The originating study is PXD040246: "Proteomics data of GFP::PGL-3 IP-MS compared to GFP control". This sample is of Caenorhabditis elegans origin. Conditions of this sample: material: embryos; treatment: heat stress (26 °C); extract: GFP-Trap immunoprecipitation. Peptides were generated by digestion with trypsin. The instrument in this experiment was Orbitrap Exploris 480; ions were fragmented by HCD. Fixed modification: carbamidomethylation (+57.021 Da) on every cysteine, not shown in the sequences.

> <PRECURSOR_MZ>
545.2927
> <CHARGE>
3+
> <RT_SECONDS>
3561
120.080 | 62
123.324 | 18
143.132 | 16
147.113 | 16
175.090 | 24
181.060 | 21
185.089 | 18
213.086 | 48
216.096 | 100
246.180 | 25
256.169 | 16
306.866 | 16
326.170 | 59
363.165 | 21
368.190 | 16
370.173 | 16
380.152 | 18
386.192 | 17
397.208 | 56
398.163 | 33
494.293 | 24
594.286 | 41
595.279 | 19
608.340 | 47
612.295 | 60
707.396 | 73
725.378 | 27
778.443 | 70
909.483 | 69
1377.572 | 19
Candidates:
1. SQPDLAIMAVNTFVK [0.99]
Modified residues: none | Molecular formula: C73H120N18O22S | Monoisotopic mass: 1632.8545 Da | Precursor error: +1.1 ppm | Matched intensity: 78% | Backbone bonds with an ion: 9 of 14 | Source protein: AP complex subunit beta (apb-1, Q9N4F3) | Protein's organism: Caenorhabditis elegans | Residues the ladder does not order: S1-Q2, P3-A6, T12-F13
Identified fragments: 147.113 y1, 246.180 y2, 494.293 y4, 608.340 y5, 707.396 y6, 778.443 y7, 909.483 y8, 216.096 b2, 612.295 b6, 725.378 b7, 594.286 b6-18, 595.279 b6-17, 185.089 PD-28 internal, 213.086 PD internal, 326.170 PDL internal, 363.165 NTF internal, 397.208 PDLA internal, 120.080 immonium F